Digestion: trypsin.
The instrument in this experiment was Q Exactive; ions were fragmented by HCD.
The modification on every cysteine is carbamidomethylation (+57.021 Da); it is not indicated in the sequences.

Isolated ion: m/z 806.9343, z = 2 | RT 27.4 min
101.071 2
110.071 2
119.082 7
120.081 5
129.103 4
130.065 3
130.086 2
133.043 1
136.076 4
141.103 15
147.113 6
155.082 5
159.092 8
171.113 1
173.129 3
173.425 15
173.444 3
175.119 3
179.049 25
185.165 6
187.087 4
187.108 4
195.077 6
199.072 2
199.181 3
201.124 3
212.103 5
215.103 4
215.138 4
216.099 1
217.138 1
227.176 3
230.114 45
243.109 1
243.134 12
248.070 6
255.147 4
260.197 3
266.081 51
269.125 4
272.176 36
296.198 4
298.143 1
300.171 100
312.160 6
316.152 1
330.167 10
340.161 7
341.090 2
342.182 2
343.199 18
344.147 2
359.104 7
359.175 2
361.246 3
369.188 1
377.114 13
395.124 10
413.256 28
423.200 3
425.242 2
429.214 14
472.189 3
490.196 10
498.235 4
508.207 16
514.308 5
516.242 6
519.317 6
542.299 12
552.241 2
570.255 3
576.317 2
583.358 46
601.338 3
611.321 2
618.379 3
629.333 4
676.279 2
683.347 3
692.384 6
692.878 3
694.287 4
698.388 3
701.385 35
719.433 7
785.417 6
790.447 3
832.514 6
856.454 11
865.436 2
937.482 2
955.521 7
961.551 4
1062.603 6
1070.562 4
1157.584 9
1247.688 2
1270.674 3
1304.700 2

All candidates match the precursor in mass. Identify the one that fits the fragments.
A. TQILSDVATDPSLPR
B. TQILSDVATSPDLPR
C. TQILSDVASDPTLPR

C, sequence TQILSDVASDPTLPR. Tally of matched b and y ions: 11 for A, 11 for B and 13 for C.

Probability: 99%
Fragment assignments: 101.071: imm Q, 175.119: y1, 212.103: b2-H2O, 230.114: b2, 255.147: y2-NH3, 272.176: y2, 298.143: LSD-H2O internal, 316.152: LSD internal, 343.199: b3, 583.358: y5, 692.384: y13²⁺, 698.388: y6, 785.417: y7, 856.454: y8, 955.521: y9, 1070.562: y10, 1157.584: y11, 1270.674: y12